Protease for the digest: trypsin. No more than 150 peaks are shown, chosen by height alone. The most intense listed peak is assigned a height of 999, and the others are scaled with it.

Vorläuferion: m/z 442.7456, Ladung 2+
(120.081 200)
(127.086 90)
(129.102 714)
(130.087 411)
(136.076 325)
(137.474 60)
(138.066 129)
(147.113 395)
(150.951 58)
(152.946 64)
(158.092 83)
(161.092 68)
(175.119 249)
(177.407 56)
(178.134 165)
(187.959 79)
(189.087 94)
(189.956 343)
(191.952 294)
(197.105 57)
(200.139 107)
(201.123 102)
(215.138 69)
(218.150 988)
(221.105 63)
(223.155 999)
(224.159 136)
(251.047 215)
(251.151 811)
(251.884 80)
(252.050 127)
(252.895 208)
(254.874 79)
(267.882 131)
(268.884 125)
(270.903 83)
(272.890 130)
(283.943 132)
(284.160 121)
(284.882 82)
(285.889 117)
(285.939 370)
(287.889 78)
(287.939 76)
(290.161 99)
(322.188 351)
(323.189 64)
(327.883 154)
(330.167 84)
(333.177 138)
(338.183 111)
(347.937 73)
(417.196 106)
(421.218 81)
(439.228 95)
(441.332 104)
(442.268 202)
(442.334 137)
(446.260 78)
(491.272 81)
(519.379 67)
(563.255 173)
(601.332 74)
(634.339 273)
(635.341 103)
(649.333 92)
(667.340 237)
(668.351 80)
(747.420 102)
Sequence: HLSTLDAK
Posterior probability: 0.99
Other possibilities: none close
Formula: C38H65N11O13 | Monoisotopic mass: 883.4763 Da | Mass error: +0.4 ppm | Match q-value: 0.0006 | Protein: Guanine nucleotide binding protein (PTSG_01790, F2TYZ1) | Position in protein: 227-234 | Taxon: Salpingoeca rosetta | Measured neutral mass: 883.477 Da | Order not fixed by the main ion series: none
Peaks accounted for: 129.102 [y1-H2O], 130.087 [y1-NH3], 147.113 [y1], 161.092 [internal-ST-CO], 189.087 [internal-ST], 200.139 [y2-H2O], 201.123 [y2-NH3], 215.138 [internal-TL], 218.150 [y2], 223.155 [a2], 224.159 [a2 iso1], 251.151 [b2], 330.167 [internal-TLD], 333.177 [y3], 338.183 [b3], 417.196 [internal-STLD], 421.218 [b4-H2O], 439.228 [b4], 446.260 [y4], 634.339 [y6], 635.341 [y6 iso1], 649.333 [b6-H2O], 667.340 [b6], 747.420 [y7]